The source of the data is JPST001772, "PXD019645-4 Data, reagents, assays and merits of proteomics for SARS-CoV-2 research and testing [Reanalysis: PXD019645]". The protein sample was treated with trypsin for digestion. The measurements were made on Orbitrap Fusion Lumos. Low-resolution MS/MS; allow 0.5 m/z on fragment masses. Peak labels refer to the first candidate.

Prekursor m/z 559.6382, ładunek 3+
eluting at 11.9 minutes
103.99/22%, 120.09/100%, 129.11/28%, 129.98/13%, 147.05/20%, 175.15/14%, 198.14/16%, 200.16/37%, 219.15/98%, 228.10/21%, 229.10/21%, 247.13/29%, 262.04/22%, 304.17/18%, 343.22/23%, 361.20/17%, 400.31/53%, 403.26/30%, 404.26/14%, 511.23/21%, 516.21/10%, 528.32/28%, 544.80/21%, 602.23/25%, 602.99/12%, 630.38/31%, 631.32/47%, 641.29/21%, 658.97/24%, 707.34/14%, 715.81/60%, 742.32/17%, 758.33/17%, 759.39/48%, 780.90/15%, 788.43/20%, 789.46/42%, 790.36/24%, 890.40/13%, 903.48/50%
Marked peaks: y1 +K 147.05, y3 +PV 343.22, y4 +G 400.31, y5 +Q 528.32, y6 +L 641.29, y7 +F 788.43, y8 +D 903.48, y9 2+ +K 516.21, y10 2+ +G 544.80, y11 2+ +D 602.23, y13 2+ +NL 715.81, y14 2+ +F 789.46, b2 +VF 247.13, b3 +N 361.20, y1-H2O 129.11, y2-H2O 228.10, y5-NH3 511.23, b11-H2O 2+ 630.38, a2 219.15, b2-H2O or y2-NH3 229.10, y12 2+ or b12-H2O 2+ 658.97, F immonium 120.09
Call: VFNLDGKDFLQGPVK
ID confidence: 99%
Elemental formula: C78H121N19O22
Calculated mass: 1675.8934 Da
Cleavages seen: 13 of 14
Stretches of unproven order: P13-V14